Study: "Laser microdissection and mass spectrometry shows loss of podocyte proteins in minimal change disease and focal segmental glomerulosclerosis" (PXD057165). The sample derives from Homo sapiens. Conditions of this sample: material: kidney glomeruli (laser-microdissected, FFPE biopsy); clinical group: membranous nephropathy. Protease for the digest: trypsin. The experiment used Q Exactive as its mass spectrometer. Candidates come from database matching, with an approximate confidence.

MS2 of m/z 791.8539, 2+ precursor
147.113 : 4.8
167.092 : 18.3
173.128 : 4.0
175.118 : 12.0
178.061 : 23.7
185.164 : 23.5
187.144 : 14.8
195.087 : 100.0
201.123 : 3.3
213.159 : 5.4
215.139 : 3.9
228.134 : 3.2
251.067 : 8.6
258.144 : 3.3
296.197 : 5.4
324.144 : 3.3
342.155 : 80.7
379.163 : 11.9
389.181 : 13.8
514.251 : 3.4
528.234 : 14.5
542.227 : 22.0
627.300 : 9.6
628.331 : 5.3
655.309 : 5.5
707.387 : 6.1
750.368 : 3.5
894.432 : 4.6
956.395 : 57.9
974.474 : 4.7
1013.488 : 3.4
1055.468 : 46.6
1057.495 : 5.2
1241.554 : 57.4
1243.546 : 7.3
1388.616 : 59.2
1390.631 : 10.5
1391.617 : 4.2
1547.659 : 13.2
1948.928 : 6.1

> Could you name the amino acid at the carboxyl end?
It is lysine (K).

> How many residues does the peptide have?
Length: 13 residues.

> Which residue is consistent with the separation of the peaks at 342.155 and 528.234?
The spacing comes out at 186.079. That corresponds to tryptophan (W), residue mass 186.079.

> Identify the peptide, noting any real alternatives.
GHFWVGDELYCEK
Confidence: near certain

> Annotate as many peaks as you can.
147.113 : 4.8 [y1]
167.092 : 18.3 [a2]
173.128 : 4.0 [?]
175.118 : 12.0 [?]
178.061 : 23.7 [?]
185.164 : 23.5 [?]
187.144 : 14.8 [?]
195.087 : 100.0 [b2]
201.123 : 3.3 [?]
213.159 : 5.4 [?]
215.139 : 3.9 [?]
228.134 : 3.2 [?]
251.067 : 8.6 [?]
258.144 : 3.3 [y2-18]
296.197 : 5.4 [?]
324.144 : 3.3 [b3-18]
342.155 : 80.7 [b3]
379.163 : 11.9 [y3]
389.181 : 13.8 [?]
514.251 : 3.4 [?]
528.234 : 14.5 [b4]
542.227 : 22.0 [y4]
627.300 : 9.6 [b5]
628.331 : 5.3 [?]
655.309 : 5.5 [y5]
707.387 : 6.1 [?]
750.368 : 3.5 [?]
894.432 : 4.6 [?]
956.395 : 57.9 [y8]
974.474 : 4.7 [?]
1013.488 : 3.4 [?]
1055.468 : 46.6 [y9]
1057.495 : 5.2 [?]
1241.554 : 57.4 [y10]
1243.546 : 7.3 [?]
1388.616 : 59.2 [y11]
1390.631 : 10.5 [?]
1391.617 : 4.2 [?]
1547.659 : 13.2 [?]
1948.928 : 6.1 [?]

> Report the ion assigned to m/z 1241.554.
The ion y10 gives the peak at m/z 1241.554; it corresponds to the last 10 residues (WVGDELYCEK), charge 1+.